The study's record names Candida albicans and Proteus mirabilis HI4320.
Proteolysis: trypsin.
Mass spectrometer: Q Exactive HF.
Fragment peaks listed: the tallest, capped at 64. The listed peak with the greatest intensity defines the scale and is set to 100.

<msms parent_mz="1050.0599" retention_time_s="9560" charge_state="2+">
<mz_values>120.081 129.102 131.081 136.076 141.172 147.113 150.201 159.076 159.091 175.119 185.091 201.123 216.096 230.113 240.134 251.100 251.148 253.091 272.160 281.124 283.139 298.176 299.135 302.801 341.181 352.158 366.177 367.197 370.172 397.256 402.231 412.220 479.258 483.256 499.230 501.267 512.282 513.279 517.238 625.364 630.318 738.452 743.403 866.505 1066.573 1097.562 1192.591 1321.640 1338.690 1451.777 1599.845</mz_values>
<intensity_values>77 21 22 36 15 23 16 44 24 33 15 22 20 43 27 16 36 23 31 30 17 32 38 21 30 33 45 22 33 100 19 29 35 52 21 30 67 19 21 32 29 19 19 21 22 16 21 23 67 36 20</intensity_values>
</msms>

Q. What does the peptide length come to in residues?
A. Number of residues: 20.

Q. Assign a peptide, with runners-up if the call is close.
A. TGLSAAFLGNTAEQLIDHIK (99%)

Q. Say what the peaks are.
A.
mz,ion
120.081,Imm-F
129.102,y(1)-H2O
131.081,a(2)
147.113,y(1)
159.076,b(2)
201.123,int. LS
216.096,int. NT
230.113,int. SAA
251.148,int. HI
253.091,int. DH
272.160,b(3)
341.181,b(4)-H2O
366.177,int. IDH
397.256,y(3)
412.220,b(5)-H2O
479.258,int. LIDH
483.256,b(6)-H2O
501.267,b(6)
512.282,y(4)
625.364,y(5)
630.318,b(7)-H2O
738.452,y(6)
743.403,b(8)-H2O
866.505,y(7)
1066.573,y(9)
1338.690,y(12)
1451.777,y(13)